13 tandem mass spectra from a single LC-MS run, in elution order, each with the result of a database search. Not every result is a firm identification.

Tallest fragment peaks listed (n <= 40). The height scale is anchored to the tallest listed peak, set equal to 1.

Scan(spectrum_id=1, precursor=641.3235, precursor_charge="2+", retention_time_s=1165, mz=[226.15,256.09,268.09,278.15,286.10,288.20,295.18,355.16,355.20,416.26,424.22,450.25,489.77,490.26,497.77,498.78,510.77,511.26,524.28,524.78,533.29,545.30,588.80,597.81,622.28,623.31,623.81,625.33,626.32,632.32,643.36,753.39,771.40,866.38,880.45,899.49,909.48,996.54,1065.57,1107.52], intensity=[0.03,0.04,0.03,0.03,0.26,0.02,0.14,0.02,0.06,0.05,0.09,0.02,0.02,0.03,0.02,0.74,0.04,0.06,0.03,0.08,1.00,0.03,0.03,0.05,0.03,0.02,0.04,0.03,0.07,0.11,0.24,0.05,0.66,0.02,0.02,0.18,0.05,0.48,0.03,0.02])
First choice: SES(-18.01)PKEPEQLR
Confidence: highly likely
Interpreted peaks:
226.15: int(PK)
268.09: b(3)-H2O
286.10: b(3)
288.20: y(2)
295.18: int(S(-18.01)PK)
355.16: int(PEQ)
355.20: int(PKE)
416.26: y(3)
424.22: int(ES(-18.01)PK)
450.25: y(7)++
489.77: y(8)-H2O++
490.26: y(8)-NH3++
498.78: y(8)++
524.28: y(9)-H2O++
524.78: y(9)-NH3++
533.29: y(9)++
545.30: y(4)
588.80: y(10)-H2O++
597.81: y(10)++
622.28: b(6)-H2O
625.33: y(5)-NH3
632.32: parent-H2O++
753.39: y(6)-H2O
771.40: y(6)
866.38: b(8)
899.49: y(7)
996.54: y(8)
1065.57: y(9)
1107.52: b(10)

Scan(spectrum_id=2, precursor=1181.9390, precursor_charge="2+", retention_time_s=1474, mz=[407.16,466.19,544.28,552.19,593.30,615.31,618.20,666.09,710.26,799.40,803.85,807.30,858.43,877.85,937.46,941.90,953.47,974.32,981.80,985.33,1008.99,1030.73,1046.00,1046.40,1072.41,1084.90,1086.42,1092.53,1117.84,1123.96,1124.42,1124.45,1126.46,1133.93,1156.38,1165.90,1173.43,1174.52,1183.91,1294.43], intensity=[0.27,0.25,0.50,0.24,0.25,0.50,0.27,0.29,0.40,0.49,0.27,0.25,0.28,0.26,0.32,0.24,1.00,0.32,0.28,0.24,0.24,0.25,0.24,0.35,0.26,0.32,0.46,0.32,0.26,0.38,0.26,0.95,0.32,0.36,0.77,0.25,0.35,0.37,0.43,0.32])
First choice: SDFGSESGGC(+57.02)GDSS(+79.97)PGPSASQGPR
Confidence: highly likely
Other possibilities: SDFGSESGGC(+57.02)GDS(+79.97)SPGPSASQGPR [less likely]
Species: Homo sapiens
Interpreted peaks, taking the likeliest candidate:
407.16: b(4)
544.28: y(5)
615.31: y(6)
710.26: b(7)
799.40: y(8)
953.47: y(10)
1072.41: y(22)-NH3++
1156.38: b(12)
1173.43: parent-NH3++

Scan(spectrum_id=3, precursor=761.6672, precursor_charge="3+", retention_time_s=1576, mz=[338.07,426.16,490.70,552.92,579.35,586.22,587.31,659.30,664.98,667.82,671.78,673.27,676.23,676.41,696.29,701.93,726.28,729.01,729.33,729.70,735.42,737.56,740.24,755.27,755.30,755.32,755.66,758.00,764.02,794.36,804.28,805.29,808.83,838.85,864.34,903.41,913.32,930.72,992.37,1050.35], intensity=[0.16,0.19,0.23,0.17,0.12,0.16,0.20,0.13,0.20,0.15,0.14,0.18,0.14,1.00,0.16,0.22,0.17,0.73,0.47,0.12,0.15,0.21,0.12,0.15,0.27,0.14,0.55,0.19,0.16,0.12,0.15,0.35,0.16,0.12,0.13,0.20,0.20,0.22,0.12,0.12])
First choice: PPDDRDAS(+79.97)DGEDEKPPLPPR
Confidence: about even
Interpreted peaks:
579.35: y(5)
676.41: y(6)
696.29: b(6)
729.01: parent-H3PO4+++
740.24: b(13)++
755.30: b(14)-H3PO4++
755.66: parent-H2O+++
794.36: y(14)++
804.28: b(14)++

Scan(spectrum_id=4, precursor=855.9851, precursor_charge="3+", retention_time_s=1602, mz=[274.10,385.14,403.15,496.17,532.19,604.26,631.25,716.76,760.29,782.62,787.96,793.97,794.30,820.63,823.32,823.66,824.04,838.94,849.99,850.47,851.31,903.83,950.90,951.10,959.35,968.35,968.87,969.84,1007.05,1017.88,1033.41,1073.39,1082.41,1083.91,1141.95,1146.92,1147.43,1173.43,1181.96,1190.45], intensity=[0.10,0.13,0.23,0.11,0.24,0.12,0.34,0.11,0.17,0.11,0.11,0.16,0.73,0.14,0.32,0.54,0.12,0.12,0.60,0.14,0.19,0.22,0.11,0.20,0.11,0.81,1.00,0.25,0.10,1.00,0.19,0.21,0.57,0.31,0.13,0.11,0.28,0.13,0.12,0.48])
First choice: GESEEVEM(+15.99)EVES(+79.97)DEEDDKQEK
Confidence: highly likely
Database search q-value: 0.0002
Species: Homo sapiens
Interpreted peaks:
274.10: b(3)
403.15: b(4)
532.19: b(5)
631.25: b(6)
760.29: b(7)
823.32: parent-H3PO4+++
823.66: parent-H3PO4+++ isotope
849.99: parent-H2O+++
903.83: y(14)++
959.35: y(15)-H2O++
968.35: y(15)++
1017.88: y(16)++
1033.41: y(17)-H3PO4++
1073.39: y(17)-H2O++
1082.41: y(17)++
1146.92: y(18)++
1147.43: y(18)++ isotope
1190.45: y(19)++

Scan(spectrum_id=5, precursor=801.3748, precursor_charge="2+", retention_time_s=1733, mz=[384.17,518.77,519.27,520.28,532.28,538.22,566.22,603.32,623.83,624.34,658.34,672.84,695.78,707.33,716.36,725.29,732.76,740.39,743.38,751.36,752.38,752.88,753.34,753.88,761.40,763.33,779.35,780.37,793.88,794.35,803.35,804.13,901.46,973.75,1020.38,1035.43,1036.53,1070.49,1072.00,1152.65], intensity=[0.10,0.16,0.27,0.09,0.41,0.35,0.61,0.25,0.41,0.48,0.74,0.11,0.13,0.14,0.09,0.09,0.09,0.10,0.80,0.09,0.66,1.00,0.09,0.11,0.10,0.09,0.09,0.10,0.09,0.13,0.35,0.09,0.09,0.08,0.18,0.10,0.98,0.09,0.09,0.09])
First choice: TSS(+79.97)PIPAQHAPRPY
Confidence: more likely than not
Interpreted peaks:
518.77: y(9)++
532.28: y(4)
538.22: a(5)
566.22: b(5)
603.32: y(5)
623.83: y(11)++
624.34: y(11)++ isotope
658.34: y(12)-H3PO4++
707.33: y(12)++
740.39: y(6)
752.38: parent-H3PO4++
752.88: parent-H3PO4++ isotope
901.46: b(9)-H3PO4
1036.53: y(9)
1070.49: b(10)

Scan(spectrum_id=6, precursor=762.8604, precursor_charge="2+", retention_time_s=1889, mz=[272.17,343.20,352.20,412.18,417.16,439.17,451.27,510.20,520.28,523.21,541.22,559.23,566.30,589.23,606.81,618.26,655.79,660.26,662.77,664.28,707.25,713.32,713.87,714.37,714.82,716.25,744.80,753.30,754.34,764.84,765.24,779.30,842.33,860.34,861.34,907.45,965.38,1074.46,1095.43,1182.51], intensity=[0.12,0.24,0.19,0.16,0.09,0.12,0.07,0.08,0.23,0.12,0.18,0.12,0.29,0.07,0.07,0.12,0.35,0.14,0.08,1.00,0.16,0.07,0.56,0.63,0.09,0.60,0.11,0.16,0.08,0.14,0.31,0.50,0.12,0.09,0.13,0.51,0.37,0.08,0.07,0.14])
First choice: TLHVS(+79.97)PPPSADPAR
Confidence: more likely than not
Interpreted peaks:
343.20: y(3)
352.20: b(3)
451.27: b(4)
520.28: b(5)-H3PO4
606.81: y(12)-H3PO4++
618.26: b(5)
655.79: y(12)++
713.87: parent-H3PO4++
714.37: parent-H3PO4++ isotope
754.34: parent-NH3++
907.45: y(9)
1074.46: y(10)
1182.51: b(11)

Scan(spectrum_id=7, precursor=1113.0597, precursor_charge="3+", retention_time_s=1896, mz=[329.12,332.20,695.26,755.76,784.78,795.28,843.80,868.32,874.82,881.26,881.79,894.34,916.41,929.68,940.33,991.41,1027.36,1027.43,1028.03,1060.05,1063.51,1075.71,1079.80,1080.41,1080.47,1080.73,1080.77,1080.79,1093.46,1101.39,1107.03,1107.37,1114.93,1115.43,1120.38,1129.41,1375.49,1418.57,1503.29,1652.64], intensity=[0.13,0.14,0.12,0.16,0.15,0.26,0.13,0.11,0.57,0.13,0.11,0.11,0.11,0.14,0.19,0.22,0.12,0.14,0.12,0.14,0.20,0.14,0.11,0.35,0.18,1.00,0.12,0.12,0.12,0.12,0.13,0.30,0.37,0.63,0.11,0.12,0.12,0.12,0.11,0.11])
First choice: C(+57.02)PAPGDTQHS(+79.97)EEAEPEPSQEAES(+79.97)GS(+79.97)WER
Confidence: less likely
Other possibilities: C(+57.02)PAPGDT(+79.97)QHSEEAEPEPSQEAES(+79.97)GS(+79.97)WER [less likely]; C(+57.02)PAPGDTQHS(+79.97)EEAEPEPS(+79.97)QEAES(+79.97)GSWER [less likely]
Interpreted peaks, taking the likeliest candidate:
329.12: y(4)++
795.28: b(14)++
843.80: b(15)++
874.82: y(14)++
881.26: y(6)
1027.36: y(26)+++
1080.41: parent-H3PO4+++
1107.03: parent-H2O+++
1107.37: parent-NH3+++
1115.43: b(21)-H3PO4++
1120.38: b(20)-NH3++
1375.49: b(25)-H3PO4++

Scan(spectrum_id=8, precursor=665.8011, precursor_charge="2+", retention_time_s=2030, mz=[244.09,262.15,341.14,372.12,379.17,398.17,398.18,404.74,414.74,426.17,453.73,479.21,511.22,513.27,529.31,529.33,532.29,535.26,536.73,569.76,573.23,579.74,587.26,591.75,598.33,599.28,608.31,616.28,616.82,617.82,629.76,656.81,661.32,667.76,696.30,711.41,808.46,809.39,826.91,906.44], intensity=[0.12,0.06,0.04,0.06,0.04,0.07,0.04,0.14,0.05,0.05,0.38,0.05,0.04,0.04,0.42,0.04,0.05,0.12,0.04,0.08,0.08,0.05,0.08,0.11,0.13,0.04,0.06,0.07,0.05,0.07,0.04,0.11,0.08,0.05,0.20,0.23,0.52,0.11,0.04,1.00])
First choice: SSSYPIS(+79.97)PAVSR
Confidence: almost certain
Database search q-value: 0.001
Species: Homo sapiens
Interpreted peaks:
244.09: b(3)-H2O
262.15: y(2)
404.74: y(8)-H3PO4++
453.73: y(8)++
529.31: y(5)
535.26: y(9)++
569.76: y(10)-H2O++
598.33: y(6)-H3PO4
616.82: parent-H3PO4++
656.81: parent-H2O++
696.30: y(6)
711.41: y(7)-H3PO4
808.46: y(8)-H3PO4
809.39: y(7)
906.44: y(8)

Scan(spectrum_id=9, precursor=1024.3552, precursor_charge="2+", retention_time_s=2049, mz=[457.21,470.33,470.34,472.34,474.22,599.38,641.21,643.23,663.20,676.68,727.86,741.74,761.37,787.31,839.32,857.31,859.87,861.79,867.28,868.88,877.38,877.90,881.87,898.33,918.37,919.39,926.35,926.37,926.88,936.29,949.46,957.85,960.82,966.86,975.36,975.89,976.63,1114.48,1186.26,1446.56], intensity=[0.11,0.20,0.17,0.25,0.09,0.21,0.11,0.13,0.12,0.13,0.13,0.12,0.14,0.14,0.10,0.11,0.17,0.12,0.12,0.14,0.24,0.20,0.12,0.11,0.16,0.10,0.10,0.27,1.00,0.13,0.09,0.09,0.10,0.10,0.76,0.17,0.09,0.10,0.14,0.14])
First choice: KESES(+79.97)EDS(+79.97)S(+79.97)DDEPLIK
Confidence: more likely than not
Other possibilities: KES(+79.97)ESEDS(+79.97)S(+79.97)DDEPLIK [less likely]
Species: Homo sapiens
Interpreted peaks, taking the likeliest candidate:
470.34: y(4)
474.22: b(4)
599.38: y(5)
641.21: b(5)
787.31: b(7)-H3PO4
867.28: b(7)-H2O
975.36: parent-H3PO4++

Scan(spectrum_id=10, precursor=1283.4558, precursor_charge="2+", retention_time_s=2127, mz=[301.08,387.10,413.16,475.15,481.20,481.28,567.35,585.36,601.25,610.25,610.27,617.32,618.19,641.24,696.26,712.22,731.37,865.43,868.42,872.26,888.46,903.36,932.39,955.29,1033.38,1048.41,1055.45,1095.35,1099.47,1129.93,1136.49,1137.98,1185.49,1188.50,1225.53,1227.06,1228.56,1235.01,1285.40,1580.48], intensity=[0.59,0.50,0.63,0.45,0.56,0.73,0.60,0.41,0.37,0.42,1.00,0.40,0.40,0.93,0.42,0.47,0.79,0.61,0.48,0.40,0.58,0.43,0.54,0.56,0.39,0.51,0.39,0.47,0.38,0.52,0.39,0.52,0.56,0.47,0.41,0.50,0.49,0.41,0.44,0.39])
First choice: not identified

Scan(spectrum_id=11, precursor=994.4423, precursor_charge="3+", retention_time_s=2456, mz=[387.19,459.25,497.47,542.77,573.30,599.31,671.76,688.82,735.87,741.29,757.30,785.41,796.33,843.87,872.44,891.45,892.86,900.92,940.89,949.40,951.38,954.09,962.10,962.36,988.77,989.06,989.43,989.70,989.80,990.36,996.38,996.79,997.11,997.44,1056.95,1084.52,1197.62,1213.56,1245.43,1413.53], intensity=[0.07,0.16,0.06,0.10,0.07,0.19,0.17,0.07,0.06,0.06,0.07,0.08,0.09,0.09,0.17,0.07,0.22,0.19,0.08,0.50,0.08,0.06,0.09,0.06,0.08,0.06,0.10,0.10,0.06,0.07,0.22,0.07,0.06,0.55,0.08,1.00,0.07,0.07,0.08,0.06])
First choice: KEEGS(+79.97)LSDTEADAVSGQLPDPTTNPSAGK
Confidence: about even
Other possibilities: KEEGSLS(+79.97)DTEADAVSGQLPDPTTNPSAGK [less likely]; KEEGSLSDT(+79.97)EADAVSGQLPDPTTNPSAGK [less likely]
Species: Homo sapiens
Interpreted peaks, taking the likeliest candidate:
387.19: b(3)
459.25: y(5)
542.77: y(11)++
573.30: y(6)
599.31: y(12)++
671.76: b(12)++
843.87: b(17)-H3PO4++
872.44: y(9)
892.86: b(17)++
940.89: b(18)-NH3++
949.40: b(18)++
988.77: parent-NH3+++
989.43: b(19)-NH3++
1084.52: y(11)
1197.62: y(12)
1413.53: b(13)

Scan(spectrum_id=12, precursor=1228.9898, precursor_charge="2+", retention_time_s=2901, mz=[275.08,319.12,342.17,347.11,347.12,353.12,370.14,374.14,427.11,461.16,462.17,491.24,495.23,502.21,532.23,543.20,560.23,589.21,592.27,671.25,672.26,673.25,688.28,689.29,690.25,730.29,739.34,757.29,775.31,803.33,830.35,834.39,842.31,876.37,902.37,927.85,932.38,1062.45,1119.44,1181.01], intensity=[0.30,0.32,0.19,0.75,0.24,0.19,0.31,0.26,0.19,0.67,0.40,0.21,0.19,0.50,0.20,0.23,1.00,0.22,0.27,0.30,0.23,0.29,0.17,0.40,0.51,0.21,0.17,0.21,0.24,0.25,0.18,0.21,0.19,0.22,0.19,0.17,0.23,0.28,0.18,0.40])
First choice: WC(+57.02)NVQSTQDEFEELTM(+15.99)S(+79.97)QK picked at isotope +1
Confidence: highly likely
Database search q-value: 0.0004
Species: Homo sapiens
Interpreted peaks:
275.08: int(C(+57.02)N)
319.12: a(2)
342.17: int(NVQ)
347.11: b(2)
374.14: int(C(+57.02)NV)
461.16: b(3)
502.21: int(C(+57.02)NVQ)
532.23: a(4)
543.20: b(4)-NH3
560.23: b(4)
589.21: y(4)
592.27: y(5)-H3PO4
671.25: b(5)-NH3
688.28: b(5)
689.29: b(5) isotope
690.25: y(5)
757.29: b(6)-H2O
775.31: b(6)
803.33: y(6)
834.39: y(7)-H3PO4
876.37: b(7)
932.38: y(7)
1119.44: b(9)

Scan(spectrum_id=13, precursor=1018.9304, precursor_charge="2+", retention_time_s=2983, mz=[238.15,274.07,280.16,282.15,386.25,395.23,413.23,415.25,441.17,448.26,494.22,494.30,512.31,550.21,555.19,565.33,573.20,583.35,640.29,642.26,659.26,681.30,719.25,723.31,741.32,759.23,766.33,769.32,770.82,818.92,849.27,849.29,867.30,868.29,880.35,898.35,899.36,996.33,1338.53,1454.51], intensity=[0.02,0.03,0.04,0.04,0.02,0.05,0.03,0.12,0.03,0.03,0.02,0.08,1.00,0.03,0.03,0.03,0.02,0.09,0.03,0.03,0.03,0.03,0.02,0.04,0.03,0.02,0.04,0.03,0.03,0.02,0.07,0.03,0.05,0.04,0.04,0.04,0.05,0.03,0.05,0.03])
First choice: EC(+57.02)VDS(+79.97)PVEGGQSEAPPSLV
Confidence: highly likely
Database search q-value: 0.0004
Species: Homo sapiens
Interpreted peaks:
282.15: int(PPS)
395.23: int(PPSL)
415.25: y(4)
494.30: y(5)-H2O
512.31: y(5)
565.33: y(6)-H2O
573.20: b(5)-H3PO4
583.35: y(6)
769.32: b(7)-H3PO4
849.29: b(7)-H2O
867.30: b(7)
898.35: b(8)-H3PO4
996.33: b(8)
1454.51: b(13)

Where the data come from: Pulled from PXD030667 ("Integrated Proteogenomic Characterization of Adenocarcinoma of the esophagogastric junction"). The sample was sourced from Homo sapiens. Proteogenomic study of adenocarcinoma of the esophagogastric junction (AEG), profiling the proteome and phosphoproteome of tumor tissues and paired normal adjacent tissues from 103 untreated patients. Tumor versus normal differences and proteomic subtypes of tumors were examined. Tissue ground in liquid nitrogen, Triton X-100 lysis, TCA precipitation, trypsin digestion; IMAC phosphopeptide enrichment for phosphoproteome; nanoElute nanoLC on 25 cm C18 column, timsTOF Pro in PASEF mode. Digestion was done with trypsin.